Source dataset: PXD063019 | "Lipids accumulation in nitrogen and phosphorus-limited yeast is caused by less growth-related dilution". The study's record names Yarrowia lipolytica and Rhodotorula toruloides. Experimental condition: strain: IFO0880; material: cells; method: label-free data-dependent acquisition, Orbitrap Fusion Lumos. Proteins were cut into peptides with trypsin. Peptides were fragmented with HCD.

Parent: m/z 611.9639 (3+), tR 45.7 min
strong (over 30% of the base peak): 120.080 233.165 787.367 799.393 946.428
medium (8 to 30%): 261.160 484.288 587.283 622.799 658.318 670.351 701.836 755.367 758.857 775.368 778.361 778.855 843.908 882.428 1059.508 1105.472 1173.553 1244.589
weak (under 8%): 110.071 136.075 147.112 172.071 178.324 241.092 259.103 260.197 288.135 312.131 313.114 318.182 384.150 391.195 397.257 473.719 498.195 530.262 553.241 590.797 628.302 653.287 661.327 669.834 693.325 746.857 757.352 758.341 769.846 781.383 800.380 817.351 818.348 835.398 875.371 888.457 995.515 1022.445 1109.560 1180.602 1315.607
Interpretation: FLGNSAANLM[Oxidation]EGESHLK - confident, 99%
Mods: oxidation on M10
Chemical formula: C78H124N22O27S
Monoisotopic mass: 1832.8727 Da
Precursor mass error: -1.5 ppm
Share of listed intensity explained: 84%
Bond coverage: 15 of 16
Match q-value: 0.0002
Neutral mass: 1832.870 Da
Residues whose order the peaks leave open: G12-E13
Peak identities: imm H 110.071; imm F 120.080; y1 147.112; internal GN 172.071; a2 233.165; internal GNS-H2O 241.092; internal GNS 259.103; y2 260.197; b2 261.160; b3 318.182; y7-H2O++ 391.195; y3 397.257; y8++ 473.719; y4 484.288; y9++ 530.262; y10++ 587.283; y11-CH4SO++ 590.797; y11++ 622.799; y12++ 658.318; b7 661.327; y13-CH4SO++ 669.834; y6 670.351; y13-NH3++ 693.325; y13++ 701.836; y15-CH4SO++ 755.367; b8-H2O 757.352; b8-NH3 758.341; y14++ 758.857; b8 775.368; y15-H2O++ 778.361; y7-H2O 781.383; y15++ 787.367; y7 799.393; y16++ 843.908; y8-CH4SO 882.428; b9 888.457; y8 946.428; y9-CH4SO 995.515; y9 1059.508; y10-CH4SO 1109.560; y10 1173.553; y11-CH4SO 1180.602; y11 1244.589